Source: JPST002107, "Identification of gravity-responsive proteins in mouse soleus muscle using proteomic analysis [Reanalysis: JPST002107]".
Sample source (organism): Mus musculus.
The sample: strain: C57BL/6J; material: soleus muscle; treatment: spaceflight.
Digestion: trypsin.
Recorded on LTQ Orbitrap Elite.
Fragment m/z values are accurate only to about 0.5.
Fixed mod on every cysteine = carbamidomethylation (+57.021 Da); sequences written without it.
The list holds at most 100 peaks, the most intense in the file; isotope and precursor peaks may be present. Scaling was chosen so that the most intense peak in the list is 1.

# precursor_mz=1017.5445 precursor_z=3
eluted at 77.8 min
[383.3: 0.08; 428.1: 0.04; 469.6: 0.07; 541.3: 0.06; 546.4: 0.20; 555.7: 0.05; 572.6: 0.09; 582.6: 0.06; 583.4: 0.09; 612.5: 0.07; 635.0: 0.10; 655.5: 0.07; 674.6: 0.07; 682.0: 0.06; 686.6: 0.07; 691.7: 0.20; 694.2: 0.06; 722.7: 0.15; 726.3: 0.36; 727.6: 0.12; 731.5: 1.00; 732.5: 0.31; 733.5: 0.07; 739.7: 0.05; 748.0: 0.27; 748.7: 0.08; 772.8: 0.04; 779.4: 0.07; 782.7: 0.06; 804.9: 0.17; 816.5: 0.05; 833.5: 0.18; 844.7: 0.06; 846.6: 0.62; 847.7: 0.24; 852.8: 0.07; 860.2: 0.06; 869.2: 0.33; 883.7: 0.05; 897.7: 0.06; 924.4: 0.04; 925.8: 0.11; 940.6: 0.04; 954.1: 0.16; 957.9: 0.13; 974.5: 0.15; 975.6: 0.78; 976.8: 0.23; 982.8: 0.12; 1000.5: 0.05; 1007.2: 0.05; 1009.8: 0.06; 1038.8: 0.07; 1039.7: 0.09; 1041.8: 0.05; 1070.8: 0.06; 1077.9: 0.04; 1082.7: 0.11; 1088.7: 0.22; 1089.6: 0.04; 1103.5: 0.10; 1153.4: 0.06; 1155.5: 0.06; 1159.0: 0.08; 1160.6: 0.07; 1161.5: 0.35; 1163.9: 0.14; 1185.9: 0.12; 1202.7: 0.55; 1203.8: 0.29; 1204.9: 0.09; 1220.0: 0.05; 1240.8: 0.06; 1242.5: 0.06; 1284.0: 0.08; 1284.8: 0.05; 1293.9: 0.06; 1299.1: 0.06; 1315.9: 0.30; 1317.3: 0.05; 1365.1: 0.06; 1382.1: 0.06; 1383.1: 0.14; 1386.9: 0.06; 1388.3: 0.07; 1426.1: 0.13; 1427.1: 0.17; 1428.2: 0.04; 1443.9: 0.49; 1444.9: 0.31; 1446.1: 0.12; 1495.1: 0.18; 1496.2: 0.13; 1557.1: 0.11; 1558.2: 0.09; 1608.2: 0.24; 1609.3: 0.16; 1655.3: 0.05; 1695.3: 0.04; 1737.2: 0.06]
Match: FRGHLDNISNNLLIGAINIEN[+0.9840]GKANSVR [90%]
Modified residues: deamidation on N21; Elemental formula: C131H216N42O42; Calculated mass: 3049.6057 Da; Matched intensity: 52%; Backbone bonds with an ion: 14 of 27; Protein match: Aconitate hydratase, mitochondrial (Aco2, Q99KI0); Protein's organism: Mus musculus
Peaks accounted for: 546.4 = y5; 635.0 = b11^2; 674.6 = y6; 691.7 = b12^2; 722.7 = y14^2; 726.3 = b6; 731.5 = y7; 732.5 = y7 isotope; 748.0 = b13^2; 804.9 = b14^2; 846.6 = y8; 847.7 = y8 isotope; 975.6 = y9; 1038.8 = b19^2; 1088.7 = y10; 1089.6 = y10 isotope; 1103.5 = b20^2; 1202.7 = y11; 1203.8 = y11 isotope; 1240.8 = a11; 1315.9 = y12; 1386.9 = y13; 1443.9 = y14; 1444.9 = y14 isotope; 1557.1 = y15; 1558.2 = y15 isotope